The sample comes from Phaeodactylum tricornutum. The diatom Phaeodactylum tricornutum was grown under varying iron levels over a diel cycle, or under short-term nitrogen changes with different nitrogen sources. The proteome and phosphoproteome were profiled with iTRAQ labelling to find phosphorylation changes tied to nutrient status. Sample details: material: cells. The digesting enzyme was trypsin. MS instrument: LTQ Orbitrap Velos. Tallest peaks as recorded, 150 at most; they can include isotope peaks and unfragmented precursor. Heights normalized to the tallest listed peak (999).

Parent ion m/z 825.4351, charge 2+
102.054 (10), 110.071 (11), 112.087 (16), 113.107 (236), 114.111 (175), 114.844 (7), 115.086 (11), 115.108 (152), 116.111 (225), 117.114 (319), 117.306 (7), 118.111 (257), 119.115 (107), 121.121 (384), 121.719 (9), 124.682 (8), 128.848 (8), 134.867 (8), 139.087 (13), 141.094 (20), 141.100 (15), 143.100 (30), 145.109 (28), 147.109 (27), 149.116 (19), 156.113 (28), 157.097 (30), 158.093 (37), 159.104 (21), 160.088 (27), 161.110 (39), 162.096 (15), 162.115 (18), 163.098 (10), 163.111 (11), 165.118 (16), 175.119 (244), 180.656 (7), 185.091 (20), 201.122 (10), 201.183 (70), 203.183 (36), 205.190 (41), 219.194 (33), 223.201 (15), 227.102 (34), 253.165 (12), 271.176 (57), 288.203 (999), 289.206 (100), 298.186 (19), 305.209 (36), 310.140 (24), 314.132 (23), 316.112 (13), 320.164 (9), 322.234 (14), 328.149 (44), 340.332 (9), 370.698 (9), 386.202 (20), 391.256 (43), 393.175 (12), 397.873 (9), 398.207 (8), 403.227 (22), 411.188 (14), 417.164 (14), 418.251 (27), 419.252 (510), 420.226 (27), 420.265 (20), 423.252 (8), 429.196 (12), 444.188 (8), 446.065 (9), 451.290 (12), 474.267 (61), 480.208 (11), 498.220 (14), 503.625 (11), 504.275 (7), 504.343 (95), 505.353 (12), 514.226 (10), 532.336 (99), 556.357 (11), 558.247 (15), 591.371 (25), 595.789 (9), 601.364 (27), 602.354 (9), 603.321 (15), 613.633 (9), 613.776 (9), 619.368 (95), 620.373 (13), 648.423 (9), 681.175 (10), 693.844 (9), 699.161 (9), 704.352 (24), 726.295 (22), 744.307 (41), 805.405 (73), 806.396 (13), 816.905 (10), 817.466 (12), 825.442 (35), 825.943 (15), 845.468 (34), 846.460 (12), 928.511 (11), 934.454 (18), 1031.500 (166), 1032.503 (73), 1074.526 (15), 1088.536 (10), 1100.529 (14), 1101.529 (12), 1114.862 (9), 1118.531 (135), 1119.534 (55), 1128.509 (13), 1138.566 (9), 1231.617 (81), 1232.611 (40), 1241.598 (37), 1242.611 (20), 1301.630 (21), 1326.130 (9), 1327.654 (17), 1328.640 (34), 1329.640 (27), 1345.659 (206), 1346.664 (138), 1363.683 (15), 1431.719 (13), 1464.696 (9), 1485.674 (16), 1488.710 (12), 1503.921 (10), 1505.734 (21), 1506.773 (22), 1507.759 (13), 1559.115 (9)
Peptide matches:
- [iTRAQ8plex]-NISPETTEADIR (99%)
Theoretical neutral mass: 1648.8575 Da; Explained intensity: 73%; Species: Phaeodactylum tricornutum; Stretches of unproven order: T7-E8
Explained peaks: y1 +R 175.119, y2 +I 288.203, y3 +D 403.227, y4 +A 474.267, y6 +TE 704.352, y7 +T 805.405, y8 +E 934.454, y9 +P 1031.500, y10 +S 1118.531, y11 +I 1231.617, b1 +[iTRAQ8plex]-N 419.252, b2 +I 532.336, b3 +S 619.368, b5 +PE 845.468, y1-NH3 158.093, y2-NH3 271.176, y3-NH3 386.202, y10-H2O 1100.529, b3-H2O 601.364, b6-H2O 928.511, a1 391.256, a2 504.343, a3 591.371, int. SP-CO 157.097, int. SP 185.091, int. IS 201.122, int. PE 227.102, int. PET-H2O 310.140, int. SPE 314.132, int. EAD 316.112, int. PET 328.149, int. TEAD 417.164, int. PETT 429.196, immonium E 102.054, immonium R-NH3 112.087, tag reporter 113.107, tag reporter 114.111, tag reporter 115.108, tag reporter 116.111, tag reporter 117.114, tag reporter 118.111, tag reporter 119.115, tag reporter 121.121, y2 isotope 289.206, b3 isotope 620.373, y9 isotope 1032.503, y10-H2O isotope 1101.529, y10 isotope 1119.534, y11 isotope 1232.611